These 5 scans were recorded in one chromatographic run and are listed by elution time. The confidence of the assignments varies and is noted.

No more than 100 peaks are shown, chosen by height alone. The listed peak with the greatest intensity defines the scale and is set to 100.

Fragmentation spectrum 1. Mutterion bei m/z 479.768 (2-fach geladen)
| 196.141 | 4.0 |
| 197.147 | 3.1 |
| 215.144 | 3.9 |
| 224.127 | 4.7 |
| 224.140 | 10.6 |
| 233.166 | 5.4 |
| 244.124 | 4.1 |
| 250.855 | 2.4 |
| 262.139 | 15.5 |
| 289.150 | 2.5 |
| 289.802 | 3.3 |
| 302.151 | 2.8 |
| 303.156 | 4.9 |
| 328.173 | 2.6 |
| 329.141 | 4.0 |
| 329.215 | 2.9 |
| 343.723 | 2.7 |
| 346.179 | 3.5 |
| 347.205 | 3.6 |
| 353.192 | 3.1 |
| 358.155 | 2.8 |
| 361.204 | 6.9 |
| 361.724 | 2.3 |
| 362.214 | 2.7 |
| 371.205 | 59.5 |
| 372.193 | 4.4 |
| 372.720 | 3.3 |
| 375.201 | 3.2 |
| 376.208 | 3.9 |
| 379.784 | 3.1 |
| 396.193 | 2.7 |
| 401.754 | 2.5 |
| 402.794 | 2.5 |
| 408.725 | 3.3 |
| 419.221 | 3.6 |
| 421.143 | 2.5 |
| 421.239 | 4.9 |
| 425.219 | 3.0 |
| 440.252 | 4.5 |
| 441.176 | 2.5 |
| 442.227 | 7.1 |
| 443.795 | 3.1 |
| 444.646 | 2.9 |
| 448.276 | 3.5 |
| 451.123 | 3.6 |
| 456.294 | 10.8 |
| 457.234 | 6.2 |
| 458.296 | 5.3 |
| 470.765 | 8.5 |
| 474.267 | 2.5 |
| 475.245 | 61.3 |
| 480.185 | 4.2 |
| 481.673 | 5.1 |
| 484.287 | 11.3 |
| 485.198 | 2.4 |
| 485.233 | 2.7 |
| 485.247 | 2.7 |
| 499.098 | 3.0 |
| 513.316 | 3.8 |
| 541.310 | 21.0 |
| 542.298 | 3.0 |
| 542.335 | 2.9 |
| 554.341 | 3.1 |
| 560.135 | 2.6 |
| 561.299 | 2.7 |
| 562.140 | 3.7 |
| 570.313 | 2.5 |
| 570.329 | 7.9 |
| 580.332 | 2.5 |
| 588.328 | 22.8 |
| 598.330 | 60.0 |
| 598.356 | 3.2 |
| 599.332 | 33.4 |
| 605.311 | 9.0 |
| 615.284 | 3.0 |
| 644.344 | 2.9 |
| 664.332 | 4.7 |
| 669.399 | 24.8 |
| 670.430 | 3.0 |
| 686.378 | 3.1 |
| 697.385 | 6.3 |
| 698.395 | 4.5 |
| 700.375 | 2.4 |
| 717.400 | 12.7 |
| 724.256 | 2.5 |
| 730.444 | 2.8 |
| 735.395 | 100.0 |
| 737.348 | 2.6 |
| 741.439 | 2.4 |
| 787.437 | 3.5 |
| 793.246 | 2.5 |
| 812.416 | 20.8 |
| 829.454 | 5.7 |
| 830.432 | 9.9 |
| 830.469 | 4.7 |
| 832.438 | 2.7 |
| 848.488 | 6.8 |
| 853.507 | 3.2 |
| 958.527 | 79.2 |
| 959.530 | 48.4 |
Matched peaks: no ion series assigned
Matches: not identified

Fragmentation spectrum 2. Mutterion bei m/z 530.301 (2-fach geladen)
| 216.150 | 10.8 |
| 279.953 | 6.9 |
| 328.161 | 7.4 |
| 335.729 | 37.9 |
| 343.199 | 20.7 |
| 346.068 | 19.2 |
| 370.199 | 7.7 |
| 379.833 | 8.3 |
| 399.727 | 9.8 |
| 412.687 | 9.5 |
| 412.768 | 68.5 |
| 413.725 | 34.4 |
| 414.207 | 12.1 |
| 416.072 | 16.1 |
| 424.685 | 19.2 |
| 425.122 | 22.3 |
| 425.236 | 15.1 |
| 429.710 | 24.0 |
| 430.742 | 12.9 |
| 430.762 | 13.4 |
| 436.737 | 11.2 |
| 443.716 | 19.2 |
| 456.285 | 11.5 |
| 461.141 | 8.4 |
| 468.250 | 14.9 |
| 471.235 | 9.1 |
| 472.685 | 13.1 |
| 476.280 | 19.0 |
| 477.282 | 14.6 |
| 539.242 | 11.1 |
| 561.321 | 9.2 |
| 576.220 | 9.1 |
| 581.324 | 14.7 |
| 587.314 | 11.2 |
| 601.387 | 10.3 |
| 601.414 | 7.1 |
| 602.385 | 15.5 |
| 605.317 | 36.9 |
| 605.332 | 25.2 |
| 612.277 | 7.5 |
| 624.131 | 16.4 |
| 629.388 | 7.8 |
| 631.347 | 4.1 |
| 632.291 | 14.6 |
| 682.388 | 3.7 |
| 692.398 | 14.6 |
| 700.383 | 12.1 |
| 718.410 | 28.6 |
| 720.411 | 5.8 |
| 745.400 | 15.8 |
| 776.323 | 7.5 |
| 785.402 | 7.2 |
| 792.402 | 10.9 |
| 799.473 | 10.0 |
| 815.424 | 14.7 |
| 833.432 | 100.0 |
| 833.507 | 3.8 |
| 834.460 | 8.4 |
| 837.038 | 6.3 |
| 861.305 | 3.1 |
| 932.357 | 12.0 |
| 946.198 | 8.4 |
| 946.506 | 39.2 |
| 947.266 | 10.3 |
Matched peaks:
y4: 476.28
y5-18: 587.31
y5: 605.33
y6-18: 700.38
y6: 718.41
y7-18: 815.42
y7: 833.43
y8: 946.51
Matches:
  LLDLELTSR	fairly high, 95%
Explained intensity: 25%

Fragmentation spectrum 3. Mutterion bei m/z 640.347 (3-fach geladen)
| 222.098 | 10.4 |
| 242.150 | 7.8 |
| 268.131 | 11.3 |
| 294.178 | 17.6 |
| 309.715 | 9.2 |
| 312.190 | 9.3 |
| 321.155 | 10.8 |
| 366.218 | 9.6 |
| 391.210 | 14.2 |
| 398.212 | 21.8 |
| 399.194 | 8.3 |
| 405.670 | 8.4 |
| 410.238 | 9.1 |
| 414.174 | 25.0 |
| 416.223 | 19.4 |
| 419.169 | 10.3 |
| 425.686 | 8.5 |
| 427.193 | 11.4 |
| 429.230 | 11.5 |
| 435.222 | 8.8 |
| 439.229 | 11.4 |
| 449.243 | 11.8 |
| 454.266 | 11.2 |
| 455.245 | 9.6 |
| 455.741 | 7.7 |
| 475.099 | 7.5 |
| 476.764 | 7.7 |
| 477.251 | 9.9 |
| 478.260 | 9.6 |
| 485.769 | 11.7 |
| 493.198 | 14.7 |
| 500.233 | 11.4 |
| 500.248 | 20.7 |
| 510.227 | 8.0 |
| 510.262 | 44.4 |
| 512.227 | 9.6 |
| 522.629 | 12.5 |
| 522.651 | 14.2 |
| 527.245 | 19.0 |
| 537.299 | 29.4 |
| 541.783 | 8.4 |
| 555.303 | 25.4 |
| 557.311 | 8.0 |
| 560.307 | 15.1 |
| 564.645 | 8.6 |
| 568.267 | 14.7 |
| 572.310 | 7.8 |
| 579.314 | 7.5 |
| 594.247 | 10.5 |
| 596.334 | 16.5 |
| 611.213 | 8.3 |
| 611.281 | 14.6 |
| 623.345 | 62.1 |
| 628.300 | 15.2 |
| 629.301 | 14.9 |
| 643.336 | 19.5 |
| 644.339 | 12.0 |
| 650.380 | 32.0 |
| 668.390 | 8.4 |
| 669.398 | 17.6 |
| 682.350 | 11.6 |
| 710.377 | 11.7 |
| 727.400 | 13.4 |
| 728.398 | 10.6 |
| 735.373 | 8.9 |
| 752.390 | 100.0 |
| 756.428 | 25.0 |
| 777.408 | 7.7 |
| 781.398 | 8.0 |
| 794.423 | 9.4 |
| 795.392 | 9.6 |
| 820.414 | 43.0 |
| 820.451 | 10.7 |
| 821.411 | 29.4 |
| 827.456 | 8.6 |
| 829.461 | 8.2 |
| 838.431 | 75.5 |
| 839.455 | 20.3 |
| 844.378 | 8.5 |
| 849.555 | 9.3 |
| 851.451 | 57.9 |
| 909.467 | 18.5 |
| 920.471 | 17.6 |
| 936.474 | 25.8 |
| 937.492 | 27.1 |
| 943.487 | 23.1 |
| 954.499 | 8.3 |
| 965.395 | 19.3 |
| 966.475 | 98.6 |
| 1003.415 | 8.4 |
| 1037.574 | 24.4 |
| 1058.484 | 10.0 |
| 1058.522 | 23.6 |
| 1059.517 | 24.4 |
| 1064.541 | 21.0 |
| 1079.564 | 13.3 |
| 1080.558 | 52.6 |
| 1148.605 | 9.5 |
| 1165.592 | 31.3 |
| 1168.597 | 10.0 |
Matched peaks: no ion series assigned
Matches: none found

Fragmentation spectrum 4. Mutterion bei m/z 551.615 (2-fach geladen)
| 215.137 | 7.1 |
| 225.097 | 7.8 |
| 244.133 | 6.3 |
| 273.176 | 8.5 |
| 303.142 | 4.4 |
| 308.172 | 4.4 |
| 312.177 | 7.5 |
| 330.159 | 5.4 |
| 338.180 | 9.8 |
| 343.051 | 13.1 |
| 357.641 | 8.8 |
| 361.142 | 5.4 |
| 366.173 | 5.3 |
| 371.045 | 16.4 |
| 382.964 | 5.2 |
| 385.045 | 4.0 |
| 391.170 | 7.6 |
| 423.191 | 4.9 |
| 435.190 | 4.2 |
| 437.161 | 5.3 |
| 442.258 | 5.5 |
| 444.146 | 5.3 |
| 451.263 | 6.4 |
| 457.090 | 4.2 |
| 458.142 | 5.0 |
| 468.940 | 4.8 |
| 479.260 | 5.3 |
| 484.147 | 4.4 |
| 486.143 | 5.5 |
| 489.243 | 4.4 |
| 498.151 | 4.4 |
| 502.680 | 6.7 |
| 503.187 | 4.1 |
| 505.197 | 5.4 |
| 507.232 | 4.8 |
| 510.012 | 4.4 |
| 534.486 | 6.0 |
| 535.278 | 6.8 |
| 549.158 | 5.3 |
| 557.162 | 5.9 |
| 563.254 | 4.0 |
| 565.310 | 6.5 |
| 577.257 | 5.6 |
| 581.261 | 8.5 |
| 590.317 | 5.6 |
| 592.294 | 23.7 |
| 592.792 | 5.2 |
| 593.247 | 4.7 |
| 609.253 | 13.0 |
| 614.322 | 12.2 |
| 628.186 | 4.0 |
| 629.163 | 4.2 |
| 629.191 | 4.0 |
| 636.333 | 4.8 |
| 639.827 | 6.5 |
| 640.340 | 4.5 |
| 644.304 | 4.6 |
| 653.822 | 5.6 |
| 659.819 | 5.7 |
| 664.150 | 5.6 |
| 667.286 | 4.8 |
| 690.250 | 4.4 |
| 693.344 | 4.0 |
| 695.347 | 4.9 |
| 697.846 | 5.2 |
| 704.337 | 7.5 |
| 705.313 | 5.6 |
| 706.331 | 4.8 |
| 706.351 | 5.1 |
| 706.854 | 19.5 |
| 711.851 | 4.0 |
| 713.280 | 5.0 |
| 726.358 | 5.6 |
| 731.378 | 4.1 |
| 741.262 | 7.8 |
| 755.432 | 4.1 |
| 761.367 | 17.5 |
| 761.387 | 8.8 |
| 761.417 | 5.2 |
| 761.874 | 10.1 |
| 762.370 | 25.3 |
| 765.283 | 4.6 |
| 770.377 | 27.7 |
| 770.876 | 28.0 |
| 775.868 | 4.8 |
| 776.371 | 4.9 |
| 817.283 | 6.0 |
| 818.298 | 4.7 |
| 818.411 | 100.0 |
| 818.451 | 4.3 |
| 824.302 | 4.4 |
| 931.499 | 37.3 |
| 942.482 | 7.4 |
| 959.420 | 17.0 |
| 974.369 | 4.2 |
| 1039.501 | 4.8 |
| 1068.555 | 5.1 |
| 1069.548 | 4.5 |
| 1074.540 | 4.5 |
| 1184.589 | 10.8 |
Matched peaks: no ion series assigned
Matches: unknown

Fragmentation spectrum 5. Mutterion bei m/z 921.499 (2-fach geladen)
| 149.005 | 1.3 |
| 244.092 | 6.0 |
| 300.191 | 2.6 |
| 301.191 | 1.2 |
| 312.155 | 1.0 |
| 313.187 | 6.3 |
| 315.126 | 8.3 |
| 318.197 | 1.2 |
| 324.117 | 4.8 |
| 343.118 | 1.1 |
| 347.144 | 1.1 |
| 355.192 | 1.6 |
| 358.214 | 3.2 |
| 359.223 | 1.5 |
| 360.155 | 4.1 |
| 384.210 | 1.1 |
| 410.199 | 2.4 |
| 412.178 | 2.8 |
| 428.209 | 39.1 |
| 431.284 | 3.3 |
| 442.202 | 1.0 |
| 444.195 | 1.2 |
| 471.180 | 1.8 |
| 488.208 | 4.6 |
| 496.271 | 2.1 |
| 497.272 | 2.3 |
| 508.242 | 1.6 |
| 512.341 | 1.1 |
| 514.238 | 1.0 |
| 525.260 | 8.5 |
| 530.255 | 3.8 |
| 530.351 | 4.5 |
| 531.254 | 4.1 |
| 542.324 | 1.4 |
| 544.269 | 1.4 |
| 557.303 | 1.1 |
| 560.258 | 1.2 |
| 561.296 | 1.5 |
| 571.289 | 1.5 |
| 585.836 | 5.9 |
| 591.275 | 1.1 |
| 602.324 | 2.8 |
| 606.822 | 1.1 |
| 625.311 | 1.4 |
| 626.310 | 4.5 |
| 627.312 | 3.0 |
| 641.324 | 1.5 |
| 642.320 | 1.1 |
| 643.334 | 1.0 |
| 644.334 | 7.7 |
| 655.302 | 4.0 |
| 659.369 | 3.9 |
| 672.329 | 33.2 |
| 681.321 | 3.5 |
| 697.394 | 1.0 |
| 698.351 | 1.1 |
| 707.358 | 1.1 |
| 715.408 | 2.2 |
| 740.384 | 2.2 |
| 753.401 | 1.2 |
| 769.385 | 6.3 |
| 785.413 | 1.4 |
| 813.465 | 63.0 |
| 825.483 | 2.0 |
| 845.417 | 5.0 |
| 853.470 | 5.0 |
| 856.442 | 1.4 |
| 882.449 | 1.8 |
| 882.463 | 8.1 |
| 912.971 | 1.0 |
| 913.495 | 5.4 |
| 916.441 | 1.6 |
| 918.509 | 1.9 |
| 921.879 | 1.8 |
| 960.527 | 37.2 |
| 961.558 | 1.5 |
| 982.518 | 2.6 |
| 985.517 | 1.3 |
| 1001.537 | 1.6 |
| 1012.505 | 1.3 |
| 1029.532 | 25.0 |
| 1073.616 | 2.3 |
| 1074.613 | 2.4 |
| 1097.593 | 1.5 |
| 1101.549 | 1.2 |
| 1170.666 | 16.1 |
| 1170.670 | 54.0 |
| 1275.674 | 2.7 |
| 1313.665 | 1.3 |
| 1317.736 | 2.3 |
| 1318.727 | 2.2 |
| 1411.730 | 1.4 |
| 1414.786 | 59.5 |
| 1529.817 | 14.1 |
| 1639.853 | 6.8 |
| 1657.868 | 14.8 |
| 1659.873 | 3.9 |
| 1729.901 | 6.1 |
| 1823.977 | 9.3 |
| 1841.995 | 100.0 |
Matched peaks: no ion series assigned
Matches: none found

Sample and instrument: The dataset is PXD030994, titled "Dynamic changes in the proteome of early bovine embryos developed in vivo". Sample origin: Bos taurus. The sample: strain: Holstein (donor dams); material: pooled embryos; setting: developed in vivo; time: blastocyst. Enzymatic digestion was performed using trypsin. Note that the instrument was timsTOF Pro.